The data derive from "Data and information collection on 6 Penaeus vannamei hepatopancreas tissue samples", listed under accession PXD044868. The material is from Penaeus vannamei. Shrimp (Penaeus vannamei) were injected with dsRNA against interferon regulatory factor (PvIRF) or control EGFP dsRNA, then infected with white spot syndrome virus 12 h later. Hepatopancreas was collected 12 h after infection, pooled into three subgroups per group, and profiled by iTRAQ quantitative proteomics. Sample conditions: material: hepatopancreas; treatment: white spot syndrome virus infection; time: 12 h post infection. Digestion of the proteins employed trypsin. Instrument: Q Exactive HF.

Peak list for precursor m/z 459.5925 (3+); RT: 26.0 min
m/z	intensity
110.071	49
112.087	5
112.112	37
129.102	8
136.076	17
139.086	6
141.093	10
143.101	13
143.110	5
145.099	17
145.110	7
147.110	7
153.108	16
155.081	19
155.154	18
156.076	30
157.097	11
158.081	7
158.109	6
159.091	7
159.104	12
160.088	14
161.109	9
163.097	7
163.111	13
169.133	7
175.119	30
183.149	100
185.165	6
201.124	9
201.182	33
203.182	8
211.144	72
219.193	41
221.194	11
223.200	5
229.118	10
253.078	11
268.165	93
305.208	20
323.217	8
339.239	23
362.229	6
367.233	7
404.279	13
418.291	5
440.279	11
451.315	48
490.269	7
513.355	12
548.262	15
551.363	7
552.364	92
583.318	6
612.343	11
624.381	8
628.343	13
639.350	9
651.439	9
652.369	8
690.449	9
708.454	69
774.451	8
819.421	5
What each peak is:
ion	m/z
y1	175.119
y5	628.343
y11++	639.350
a6	624.381
b6	652.369
a2	185.165
imm. R-NH3	112.087
Suggested sequence: VLDRPAPPENLR
Posterior probability: 50%